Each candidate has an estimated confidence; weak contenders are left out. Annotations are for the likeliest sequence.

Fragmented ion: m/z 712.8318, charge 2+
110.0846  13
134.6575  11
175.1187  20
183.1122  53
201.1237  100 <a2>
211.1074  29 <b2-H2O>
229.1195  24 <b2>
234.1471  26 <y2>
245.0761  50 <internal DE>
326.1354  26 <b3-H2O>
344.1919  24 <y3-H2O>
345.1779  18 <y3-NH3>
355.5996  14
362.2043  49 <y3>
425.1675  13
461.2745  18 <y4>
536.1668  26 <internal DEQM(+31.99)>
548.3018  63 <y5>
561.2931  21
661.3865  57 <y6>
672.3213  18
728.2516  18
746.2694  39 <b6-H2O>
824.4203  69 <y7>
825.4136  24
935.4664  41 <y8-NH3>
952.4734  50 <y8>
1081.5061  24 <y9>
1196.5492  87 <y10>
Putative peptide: EVDEQM(+31.99)LSVQSK
How sure: 90%
Modifications: dioxidation on M6 | Formula: C57H97N15O25S | Calculated mass: 1423.6501 Da | Precursor error: -0.7 ppm | Bonds covered: 9 of 11 | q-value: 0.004 | Source protein: Tubulin beta chain (Tubb4a, A6KQR9)

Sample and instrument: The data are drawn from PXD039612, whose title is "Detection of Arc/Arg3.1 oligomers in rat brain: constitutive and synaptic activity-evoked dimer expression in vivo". The origin of the sample is Rattus norvegicus. Protein cleavage by trypsin. Fragment spectra were generated by HCD and measured on Orbitrap Exploris 480.